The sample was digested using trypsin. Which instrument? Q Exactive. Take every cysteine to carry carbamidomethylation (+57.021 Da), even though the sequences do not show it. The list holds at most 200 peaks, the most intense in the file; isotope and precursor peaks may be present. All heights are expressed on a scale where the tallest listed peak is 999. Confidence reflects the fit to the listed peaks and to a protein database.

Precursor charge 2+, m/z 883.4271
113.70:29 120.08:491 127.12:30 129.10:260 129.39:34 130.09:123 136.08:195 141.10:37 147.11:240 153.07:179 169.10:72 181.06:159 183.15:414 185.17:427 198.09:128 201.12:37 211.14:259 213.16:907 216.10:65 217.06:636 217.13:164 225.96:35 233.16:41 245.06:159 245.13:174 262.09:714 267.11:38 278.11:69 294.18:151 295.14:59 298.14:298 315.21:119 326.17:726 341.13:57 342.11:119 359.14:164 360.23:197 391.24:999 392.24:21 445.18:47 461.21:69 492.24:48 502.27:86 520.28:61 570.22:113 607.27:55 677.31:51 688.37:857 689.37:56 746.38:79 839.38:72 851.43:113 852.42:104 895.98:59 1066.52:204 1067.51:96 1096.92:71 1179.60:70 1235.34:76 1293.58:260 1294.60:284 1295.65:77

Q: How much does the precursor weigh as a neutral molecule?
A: The neutral mass is 1764.840 Da, from (m/z − 1.00728) × 2.

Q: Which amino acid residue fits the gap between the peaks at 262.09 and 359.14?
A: The interval measures 97.05 and matches proline (P), residue mass 97.05.

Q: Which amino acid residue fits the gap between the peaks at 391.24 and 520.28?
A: The distance between the peaks is 129.04, which fits the residue mass of glutamate (E), 129.04.

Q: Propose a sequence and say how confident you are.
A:
#1 M[+15.9949]NPLDLSQYPAEPFK (near certain)

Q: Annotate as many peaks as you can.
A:
120.08	Imm-F
129.10	y1-18
130.09	y1-17
136.08	Imm-Y
141.10	int(PA-28)
147.11	y1
169.10	int(PA)
183.15	int(PL-28)
198.09	b2-64
201.12	int(LS)
211.14	int(PL)
216.10	int(SQ)
217.13	int(PF-28)
245.06	b2-17
245.13	int(PF)
262.09	b2
294.18	y2
295.14	b3-64
298.14	int(PAE)
326.17	int(PLD)
341.13	b3-18
342.11	b3-17
359.14	b3
391.24	y3
392.24	y3+i
461.21	int(YPAE)
502.27	y4-18
520.28	y4
570.22	b5-17
688.37	y6
689.37	y6+i
851.43	y7
1066.52	y9
1179.60	y10

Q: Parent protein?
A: Tyrosine phenol-lyase (tpl, A0A0B7GY79, Treponema phagedenis), residues 1 to 15.

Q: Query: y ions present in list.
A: y1, y2, y3, y4, y6, y7, y9 and y10.